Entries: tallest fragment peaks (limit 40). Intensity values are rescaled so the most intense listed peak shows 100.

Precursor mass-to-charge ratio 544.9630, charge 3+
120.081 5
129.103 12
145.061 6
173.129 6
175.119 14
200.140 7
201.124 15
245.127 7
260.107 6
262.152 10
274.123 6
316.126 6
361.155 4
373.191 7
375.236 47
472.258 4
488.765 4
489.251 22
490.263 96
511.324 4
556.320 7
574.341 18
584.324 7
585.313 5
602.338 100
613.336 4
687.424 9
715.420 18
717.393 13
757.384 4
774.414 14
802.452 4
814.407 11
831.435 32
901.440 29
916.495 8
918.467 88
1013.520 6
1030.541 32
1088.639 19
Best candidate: KTVC[Carbamidomethyl]IISGGNIDLSR
Estimated confidence: very strong
Modified residues: carbamidomethylation on C4; Monoisotopic mass: 1631.8665 Da; Intensity explained: 91%; Backbone bonds with an ion: 11 of 14; Stretches of unproven order: K1-C4
Assignments:
120.081 5 = unknown
129.103 12 = unknown
145.061 6 = internal SG
173.129 6 = internal TV-CO
175.119 14 = y1
200.140 7 = unknown
201.124 15 = internal TV
245.127 7 = b4++
260.107 6 = internal VC[Carbamidomethyl]
262.152 10 = y2
274.123 6 = internal C[Carbamidomethyl]I
316.126 6 = internal SGGN
361.155 4 = internal TVC[Carbamidomethyl]
373.191 7 = internal VC[Carbamidomethyl]I
375.236 47 = y3
472.258 4 = unknown
488.765 4 = unknown
489.251 22 = b4
490.263 96 = y4
511.324 4 = unknown
556.320 7 = unknown
574.341 18 = a5
584.324 7 = b5-H2O
585.313 5 = b5-NH3
602.338 100 = b5
613.336 4 = unknown
687.424 9 = a6
715.420 18 = b6
717.393 13 = y6
757.384 4 = y7-NH3
774.414 14 = y7
802.452 4 = b7
814.407 11 = y8-NH3
831.435 32 = y8
901.440 29 = y9-NH3
916.495 8 = b9
918.467 88 = y9
1013.520 6 = b10-NH3
1030.541 32 = b10
1088.639 19 = unknown

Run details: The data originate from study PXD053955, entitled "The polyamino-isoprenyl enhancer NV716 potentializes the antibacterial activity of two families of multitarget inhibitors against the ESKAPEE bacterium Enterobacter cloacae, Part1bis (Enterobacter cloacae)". Species: Enterobacter cloacae. Sample conditions: strain: ATCC 23355; material: cell lysate; extract: streptavidin enrichment of click-labelled proteins. Enzyme: trypsin. Mass spectrometer used: Q Exactive Plus. These are deconvoluted peaks, so an ion of higher charge, the precursor included, can appear at its 1+ m/z.